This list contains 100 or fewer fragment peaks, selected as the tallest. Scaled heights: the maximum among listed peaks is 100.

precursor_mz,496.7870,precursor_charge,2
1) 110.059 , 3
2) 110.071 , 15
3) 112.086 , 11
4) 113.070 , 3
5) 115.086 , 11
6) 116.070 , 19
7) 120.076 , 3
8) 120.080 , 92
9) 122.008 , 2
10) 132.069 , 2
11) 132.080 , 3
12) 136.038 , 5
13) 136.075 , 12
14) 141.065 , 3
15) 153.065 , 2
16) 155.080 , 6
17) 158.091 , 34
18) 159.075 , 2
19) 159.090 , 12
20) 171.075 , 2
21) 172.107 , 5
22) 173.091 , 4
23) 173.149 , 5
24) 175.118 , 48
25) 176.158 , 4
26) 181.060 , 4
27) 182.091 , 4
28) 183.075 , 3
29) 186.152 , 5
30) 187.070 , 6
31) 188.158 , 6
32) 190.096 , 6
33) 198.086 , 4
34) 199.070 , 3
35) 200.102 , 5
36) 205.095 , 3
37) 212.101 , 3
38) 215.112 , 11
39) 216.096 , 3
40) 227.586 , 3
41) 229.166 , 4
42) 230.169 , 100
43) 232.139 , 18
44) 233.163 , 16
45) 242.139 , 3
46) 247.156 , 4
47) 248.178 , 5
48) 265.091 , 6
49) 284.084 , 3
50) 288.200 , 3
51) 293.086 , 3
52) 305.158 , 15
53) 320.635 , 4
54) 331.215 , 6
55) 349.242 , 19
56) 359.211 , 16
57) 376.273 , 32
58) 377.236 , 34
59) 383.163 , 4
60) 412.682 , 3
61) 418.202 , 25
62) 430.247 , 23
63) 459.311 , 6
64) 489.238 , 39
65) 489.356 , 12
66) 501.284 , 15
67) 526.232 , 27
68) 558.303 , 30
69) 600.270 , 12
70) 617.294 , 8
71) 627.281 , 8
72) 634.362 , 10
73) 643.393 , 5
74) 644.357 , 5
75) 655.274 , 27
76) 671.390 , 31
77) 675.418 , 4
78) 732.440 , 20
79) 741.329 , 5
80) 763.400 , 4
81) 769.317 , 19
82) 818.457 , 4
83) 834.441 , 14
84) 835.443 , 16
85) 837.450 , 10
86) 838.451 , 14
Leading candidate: [TMT6plex]-EAAGLFR
Certainty: 0.98
Modified residues: a TMT 6/10/11-plex tag on the N-terminus | Formula: C42[13C]4H74N11[15N]O12 | Theoretical neutral mass: 991.5654 Da | Observed mass: 991.559 Da
Identified fragments: {"imm(R-NH3)": 112.09, "imm(F)": 120.08, "y(1)-NH3": 158.09, "y(1)": 175.12, "internal-AAG": 200.10, "whole tag": 230.17, "y(2)-NH3": 305.16, "a(1)": 331.22, "b(1)": 359.21, "b(2)": 430.25, "b(3)": 501.28, "b(4)": 558.30, "y(6)": 634.36, "a(5)": 643.39, "b(5)": 671.39, "b(6)": 818.46}
Apparently also in the isolation window: [TMT6plex]-FC[Methylthio]ENTQAGEGR [z=3] - y(2) 232.14, y(4) 418.20, y(5) 489.24, b(2) 526.23, y(6) 617.29, b(3) 655.27, b(4) 769.32

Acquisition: Organisms in this study: Mus musculus and Rattus norvegicus. The peptides come from proteins digested with trypsin. Data were collected on Q Exactive HF.